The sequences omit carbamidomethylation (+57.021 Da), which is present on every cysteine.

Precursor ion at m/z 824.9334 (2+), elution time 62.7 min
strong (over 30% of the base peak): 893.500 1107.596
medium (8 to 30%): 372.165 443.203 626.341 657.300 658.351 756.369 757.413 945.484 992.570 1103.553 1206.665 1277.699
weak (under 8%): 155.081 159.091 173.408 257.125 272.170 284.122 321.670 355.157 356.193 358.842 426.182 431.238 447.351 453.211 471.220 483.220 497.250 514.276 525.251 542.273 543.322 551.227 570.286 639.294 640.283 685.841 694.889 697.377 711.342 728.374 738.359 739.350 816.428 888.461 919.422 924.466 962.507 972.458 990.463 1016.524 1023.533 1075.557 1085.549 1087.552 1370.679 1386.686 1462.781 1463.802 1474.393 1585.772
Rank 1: WGQAVDVPVAPWAPR (99%)
Chemical formula: C78H113N21O19
Intensity explained: 71%
Bond coverage: 9 of 14
Measured neutral mass: 1647.852 Da
Identified fragments: {"159.091": "Imm-W", "257.125": "int(GQA)", "272.170": "y2", "356.193": "int(GQAV)", "372.165": "b3", "426.182": "b4-NH3", "443.203": "b4", "514.276": "a5", "525.251": "b5-NH3", "542.273": "b5", "626.341": "y5", "639.294": "b6-H2O", "657.300": "b6", "697.377": "y6", "728.374": "a7", "738.359": "b7-H2O", "756.369": "b7", "816.428": "parent-NH3^2+", "893.500": "y8", "992.570": "y9", "1023.533": "b10", "1103.553": "b11-NH3", "1107.596": "y10", "1206.665": "y11", "1277.699": "y12", "1462.781": "y14"}

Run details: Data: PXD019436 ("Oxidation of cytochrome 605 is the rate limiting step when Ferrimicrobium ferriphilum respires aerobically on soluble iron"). The analysed material came from Ferrimicrobium acidiphilum DSM 19497. The sample: strain: DSM 19497; material: cells. Proteins were proteolysed with trypsin. MS/MS on Orbitrap Fusion, fragmentation by HCD.